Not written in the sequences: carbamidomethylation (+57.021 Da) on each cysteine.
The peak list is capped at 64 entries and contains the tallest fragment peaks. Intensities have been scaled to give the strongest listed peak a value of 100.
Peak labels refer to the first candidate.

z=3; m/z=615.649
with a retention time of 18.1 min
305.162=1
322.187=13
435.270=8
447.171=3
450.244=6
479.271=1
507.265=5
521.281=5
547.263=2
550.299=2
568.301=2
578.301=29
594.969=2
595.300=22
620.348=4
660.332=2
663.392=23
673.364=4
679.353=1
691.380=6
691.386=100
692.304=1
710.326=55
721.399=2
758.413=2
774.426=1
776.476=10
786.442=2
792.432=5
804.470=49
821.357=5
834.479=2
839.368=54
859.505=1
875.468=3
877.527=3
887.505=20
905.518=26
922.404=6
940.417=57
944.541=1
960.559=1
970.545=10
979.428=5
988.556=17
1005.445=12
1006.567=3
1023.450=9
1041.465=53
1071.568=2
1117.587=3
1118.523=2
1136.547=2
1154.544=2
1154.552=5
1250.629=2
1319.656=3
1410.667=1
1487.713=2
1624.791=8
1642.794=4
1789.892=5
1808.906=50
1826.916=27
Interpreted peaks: 435.270 y3 | 595.300 y4 | 710.326 y5 | 839.368 y6 | 940.417 y7 | 1041.465 y8 | 1154.552 y9 | 322.187 b3 | 450.244 b4 | 521.281 b5 | 578.301 b6 | 691.386 b7 | 804.470 b8 | 905.518 b9 | 1006.567 b10 | 1250.629 b12 | 1410.667 b13 | 305.162 y2-NH3 | 821.357 y6-H2O | 922.404 y7-H2O | 1023.450 y8-H2O | 1136.547 y9-H2O | 1642.794 y14-H2O | 887.505 b9-H2O | 988.556 b10-H2O | 1117.587 b11-H2O | 663.392 a7 | 776.476 a8 | 877.527 a9 | 447.171 internal TTED
Possible peptides:
1. ALHQAGLITTEDCIFR	99%
Modifications: only the fixed ones | Formula: C80H129N23O25S | Explained intensity: 77% | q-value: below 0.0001 | Order not fixed by the main ion series: A1-H3, I14-R16

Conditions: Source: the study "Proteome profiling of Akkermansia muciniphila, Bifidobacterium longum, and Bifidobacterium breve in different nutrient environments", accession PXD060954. The sample is from Akkermansia muciniphila ATCC BAA-835. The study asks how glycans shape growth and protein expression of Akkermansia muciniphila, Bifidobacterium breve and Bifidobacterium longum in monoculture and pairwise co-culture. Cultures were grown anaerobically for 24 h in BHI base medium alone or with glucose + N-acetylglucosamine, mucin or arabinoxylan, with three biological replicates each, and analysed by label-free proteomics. Sample conditions: strain: ATCC BAA-835; treatment: monoculture; medium: BHI base medium; material: cell pellet; time: 24 h. The digestion used trypsin. Spectrometer: timsTOF Pro.